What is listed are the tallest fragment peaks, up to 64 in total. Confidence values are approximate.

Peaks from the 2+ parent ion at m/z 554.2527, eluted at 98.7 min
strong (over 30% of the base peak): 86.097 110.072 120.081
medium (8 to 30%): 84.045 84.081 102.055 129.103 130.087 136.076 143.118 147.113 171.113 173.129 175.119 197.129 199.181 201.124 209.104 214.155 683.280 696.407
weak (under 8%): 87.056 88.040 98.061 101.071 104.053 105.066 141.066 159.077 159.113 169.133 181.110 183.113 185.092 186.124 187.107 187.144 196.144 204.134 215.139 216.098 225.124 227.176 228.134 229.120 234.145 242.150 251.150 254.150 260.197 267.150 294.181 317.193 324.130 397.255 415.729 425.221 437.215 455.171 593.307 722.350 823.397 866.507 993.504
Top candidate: HADMLDMFK (almost certain, 99%)
Calculated mass: 1106.4889 Da | Mass error: +1.8 ppm | Share of listed intensity explained: 57% | Backbone bonds with an ion: 6 of 8 | Stretches of unproven order: H1-A2, L5-D6
Identified fragments: [(147.113, "y1"), (294.181, "y2"), (425.221, "y3"), (209.104, "b2"), (324.130, "b3"), (455.171, "b4"), (683.280, "b6"), (129.103, "y1-H2O"), (130.087, "y1-NH3"), (181.110, "a2"), (201.124, "internal LD-CO"), (229.120, "internal LD"), (84.081, "Imm-K-NH3"), (86.097, "Imm-L/I"), (88.040, "Imm-D"), (104.053, "Imm-M"), (110.072, "Imm-H"), (120.081, "Imm-F")]

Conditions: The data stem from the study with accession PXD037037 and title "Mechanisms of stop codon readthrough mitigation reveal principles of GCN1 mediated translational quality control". Species listed for the study: Caenorhabditis elegans and Homo sapiens. Digest: trypsin. Measured on Q Exactive HF (HCD).